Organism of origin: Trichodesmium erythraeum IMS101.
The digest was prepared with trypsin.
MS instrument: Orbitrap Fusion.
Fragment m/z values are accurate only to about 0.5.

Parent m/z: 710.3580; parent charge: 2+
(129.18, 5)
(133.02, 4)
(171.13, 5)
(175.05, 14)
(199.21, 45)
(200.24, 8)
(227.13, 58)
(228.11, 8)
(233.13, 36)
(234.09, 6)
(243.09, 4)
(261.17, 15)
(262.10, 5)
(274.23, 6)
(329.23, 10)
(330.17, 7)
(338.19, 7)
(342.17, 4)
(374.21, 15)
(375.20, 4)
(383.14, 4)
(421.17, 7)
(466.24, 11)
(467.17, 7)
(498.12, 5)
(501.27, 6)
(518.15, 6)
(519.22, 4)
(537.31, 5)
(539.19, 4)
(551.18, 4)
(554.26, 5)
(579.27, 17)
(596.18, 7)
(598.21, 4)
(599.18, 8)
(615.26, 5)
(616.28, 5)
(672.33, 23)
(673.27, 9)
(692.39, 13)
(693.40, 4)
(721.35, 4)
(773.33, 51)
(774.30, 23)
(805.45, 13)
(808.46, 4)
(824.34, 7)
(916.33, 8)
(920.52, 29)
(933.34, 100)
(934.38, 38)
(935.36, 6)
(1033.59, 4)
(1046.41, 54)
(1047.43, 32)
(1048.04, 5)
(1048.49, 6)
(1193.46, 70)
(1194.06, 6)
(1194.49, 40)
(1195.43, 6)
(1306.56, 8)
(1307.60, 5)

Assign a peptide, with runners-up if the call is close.
ILFLC(cam)TGNYYR (0.99)

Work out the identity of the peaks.
- y1, 175.05
- a2, 199.21
- b2, 227.13
- y2, 338.19
- b3, 374.21
- b3 13C, 375.20
- y3, 501.27
- y4-NH3, 598.21
- y4, 615.26
- y5, 672.33
- y5 13C, 673.27
- y6, 773.33
- y6 13C, 774.30
- b7, 805.45
- y7-NH3, 916.33
- y7, 933.34
- y7 13C, 934.38
- y8, 1046.41
- y8 13C, 1047.43
- y9, 1193.46
- y10, 1306.56
- y10 13C, 1307.60